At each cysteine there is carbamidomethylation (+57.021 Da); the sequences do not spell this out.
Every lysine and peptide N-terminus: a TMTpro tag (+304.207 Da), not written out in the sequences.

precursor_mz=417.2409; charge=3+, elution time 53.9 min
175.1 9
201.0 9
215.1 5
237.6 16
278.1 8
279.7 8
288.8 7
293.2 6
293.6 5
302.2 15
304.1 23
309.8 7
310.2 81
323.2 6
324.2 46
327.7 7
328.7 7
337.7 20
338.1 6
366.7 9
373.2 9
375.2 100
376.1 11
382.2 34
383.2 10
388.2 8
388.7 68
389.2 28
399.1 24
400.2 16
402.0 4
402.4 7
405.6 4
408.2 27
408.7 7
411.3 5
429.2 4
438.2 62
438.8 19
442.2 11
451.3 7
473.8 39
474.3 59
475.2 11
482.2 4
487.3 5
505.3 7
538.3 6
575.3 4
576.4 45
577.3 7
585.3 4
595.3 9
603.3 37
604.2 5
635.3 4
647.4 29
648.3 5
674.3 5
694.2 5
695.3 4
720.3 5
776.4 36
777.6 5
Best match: LSAAEVAER
Reliability: 99%
Competing matches: none close
Error: +0.8 ppm; Explained intensity: 62%; Source protein: Ribosome hibernation promoting factor (hpf, A0A291Q904); Protein positions: 109-117; Order taken from the database: L1-S2
Annotated peaks:
175.1 9 y1
201.0 9 n/a
215.1 5 n/a
237.6 16 y4^2
278.1 8 n/a
279.7 8 n/a
288.8 7 n/a
293.2 6 n/a
293.6 5 n/a
302.2 15 y5^2
304.1 23 y2
309.8 7 n/a
310.2 81 n/a
323.2 6 n/a
324.2 46 b4^2
327.7 7 n/a
328.7 7 n/a
337.7 20 y6^2
338.1 6 n/a
366.7 9 n/a
373.2 9 y7^2
375.2 100 y3
376.1 11 y3 iso1
382.2 34 n/a
383.2 10 n/a
388.2 8 n/a
388.7 68 b5^2
389.2 28 n/a
399.1 24 n/a
400.2 16 n/a
402.0 4 n/a
402.4 7 n/a
405.6 4 n/a
408.2 27 n/a
408.7 7 n/a
411.3 5 n/a
429.2 4 n/a
438.2 62 b6^2
438.8 19 n/a
442.2 11 n/a
451.3 7 n/a
473.8 39 b7^2
474.3 59 y4
475.2 11 y4 iso1
482.2 4 n/a
487.3 5 n/a
505.3 7 b2
538.3 6 b8^2
575.3 4 n/a
576.4 45 b3
577.3 7 b3 iso1
585.3 4 y5-H2O
595.3 9 n/a
603.3 37 y5
604.2 5 y5 iso1
635.3 4 n/a
647.4 29 b4
648.3 5 b4 iso1
674.3 5 y6
694.2 5 n/a
695.3 4 n/a
720.3 5 n/a
776.4 36 b5
777.6 5 b5 iso1

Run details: Sample species: Streptomyces formicae. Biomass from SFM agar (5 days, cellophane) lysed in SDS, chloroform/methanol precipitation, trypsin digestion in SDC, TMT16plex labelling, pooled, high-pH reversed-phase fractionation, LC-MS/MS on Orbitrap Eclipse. Sample conditions: material: whole-cell biomass; medium: SFM agar; time: 5 days growth. Enzyme used for proteolysis: trypsin. Instrument = Orbitrap Eclipse; fragmentation = CID. Expect fragment mass errors of up to 0.5 m/z.